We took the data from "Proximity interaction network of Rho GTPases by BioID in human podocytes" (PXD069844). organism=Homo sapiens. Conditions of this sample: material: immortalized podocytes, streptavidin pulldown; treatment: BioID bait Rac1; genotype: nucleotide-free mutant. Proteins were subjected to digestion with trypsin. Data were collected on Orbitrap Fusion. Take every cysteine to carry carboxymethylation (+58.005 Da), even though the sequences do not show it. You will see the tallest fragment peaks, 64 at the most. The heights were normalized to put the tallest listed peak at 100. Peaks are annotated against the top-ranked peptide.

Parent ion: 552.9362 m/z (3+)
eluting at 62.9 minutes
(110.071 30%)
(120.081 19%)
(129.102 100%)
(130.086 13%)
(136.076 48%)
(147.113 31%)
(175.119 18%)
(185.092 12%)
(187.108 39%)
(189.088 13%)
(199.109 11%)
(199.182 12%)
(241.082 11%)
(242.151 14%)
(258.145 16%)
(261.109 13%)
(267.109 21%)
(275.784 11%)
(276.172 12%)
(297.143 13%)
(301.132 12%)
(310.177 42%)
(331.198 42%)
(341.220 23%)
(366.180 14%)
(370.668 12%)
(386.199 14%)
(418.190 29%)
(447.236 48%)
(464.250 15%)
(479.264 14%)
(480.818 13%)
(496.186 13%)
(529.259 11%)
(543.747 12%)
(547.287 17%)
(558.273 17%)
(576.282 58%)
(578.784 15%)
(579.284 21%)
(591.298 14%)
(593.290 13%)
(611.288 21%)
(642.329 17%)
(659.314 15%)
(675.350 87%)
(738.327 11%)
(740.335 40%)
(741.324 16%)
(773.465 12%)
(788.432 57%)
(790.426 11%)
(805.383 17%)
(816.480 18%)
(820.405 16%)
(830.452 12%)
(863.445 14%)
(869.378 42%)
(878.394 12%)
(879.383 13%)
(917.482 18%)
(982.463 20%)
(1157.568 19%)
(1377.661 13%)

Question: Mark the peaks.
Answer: 147.11 [y1 +K]; 310.18 [y2 +Y]; 447.24 [y3 +H]; 576.28 [y4 +E]; 675.35 [y5 +V]; 788.43 [y6 +L]; 917.48 [y7 +E]; 276.17 [b2 +KF]; 464.25 [b4 +ST]; 611.29 [b5 +M[+15.9949]]; 740.34 [b6 +E]; 370.67 [b6^2]; 869.38 [b7 +E]; 982.46 [b8 +L]; 129.10 [y1-H2O]; 130.09 [y1-NH3]; 558.27 [y4-H2O]; 547.29 [b5-CH4SO]; 297.14 [b5-H2O^2]; 189.09 [int. ST]; 267.11 [int. EH]; 301.13 [int. HY]; 366.18 [int. VEH]; 479.26 [int. LVEH]; 110.07 [immonium H]; 120.08 [immonium F]; 136.08 [immonium Y]

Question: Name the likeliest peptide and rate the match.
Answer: KFSTM[+15.9949]EELVEHYK, 99%

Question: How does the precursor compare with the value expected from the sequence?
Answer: Calculated m/z 552.9361 implies an error of +0.2 ppm.